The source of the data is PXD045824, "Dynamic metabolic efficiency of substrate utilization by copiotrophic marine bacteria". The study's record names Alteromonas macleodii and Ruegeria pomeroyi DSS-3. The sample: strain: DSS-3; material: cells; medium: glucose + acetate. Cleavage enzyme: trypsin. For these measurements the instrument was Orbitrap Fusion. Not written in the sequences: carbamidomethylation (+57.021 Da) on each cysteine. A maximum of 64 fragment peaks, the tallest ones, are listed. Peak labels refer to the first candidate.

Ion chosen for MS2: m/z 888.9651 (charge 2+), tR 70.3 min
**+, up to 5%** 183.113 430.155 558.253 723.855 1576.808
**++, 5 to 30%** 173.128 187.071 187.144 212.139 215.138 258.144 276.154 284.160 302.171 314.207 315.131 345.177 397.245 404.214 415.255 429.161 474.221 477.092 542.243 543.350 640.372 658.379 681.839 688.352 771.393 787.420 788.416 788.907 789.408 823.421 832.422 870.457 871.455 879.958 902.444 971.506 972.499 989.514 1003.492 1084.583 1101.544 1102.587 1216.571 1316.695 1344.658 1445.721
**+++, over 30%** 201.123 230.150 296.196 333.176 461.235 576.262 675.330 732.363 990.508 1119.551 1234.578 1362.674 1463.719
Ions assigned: 276.15 = y2; 333.18 = y3; 404.21 = y4; 461.24 = y5; 576.26 = y6; 675.33 = y7; 788.42 = y8; 990.51 = y10; 1119.55 = y11; 1234.58 = y12; 1362.67 = y13; 681.84 = y13^2; 1463.72 = y14; 732.36 = y14^2; 1576.81 = y15; 788.91 = y15^2; 832.42 = y16^2; 201.12 = b2; 314.21 = b3; 415.26 = b4; 543.35 = b5; 658.38 = b6; 787.42 = b7; 989.51 = b9; 1316.70 = b12; 258.14 = y2-H2O; 558.25 = y6-H2O; 771.39 = y8-NH3; 1101.54 = y11-H2O; 1216.57 = y12-H2O; 1344.66 = y13-H2O; 1445.72 = y14-H2O; 723.86 = y14-NH3^2; 823.42 = y16-H2O^2; 183.11 = b2-H2O; 296.20 = b3-H2O; 397.25 = b4-H2O; 640.37 = b6-H2O; 870.46 = b8-H2O; 971.51 = b9-H2O; 1084.58 = b10-H2O; 173.13 = a2; 879.96 = p-H2O^2; 187.07 = internal GE; 187.14 = internal IT-CO; 212.14 = internal TK-H2O; 215.14 = internal IT; 230.15 = internal TK; 284.16 = internal SIT-H2O; 302.17 = internal SIT; 315.13 = internal GAGE; 345.18 = internal TKD; 474.22 = internal TKDE; 789.41 = y15^2 isotope; 871.46 = b8-H2O isotope
Plausible peptides:
1) ISITKDETTIVDGAGEK - very high, 99%
Chemical formula: C75H129N19O30
Calculated monoisotopic mass: 1775.9153 Da
Share of listed intensity explained: 95%
Cleavages seen: 14 of 16
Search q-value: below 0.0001
Observed mass: 1775.916 Da
Order taken from the database: E16-K17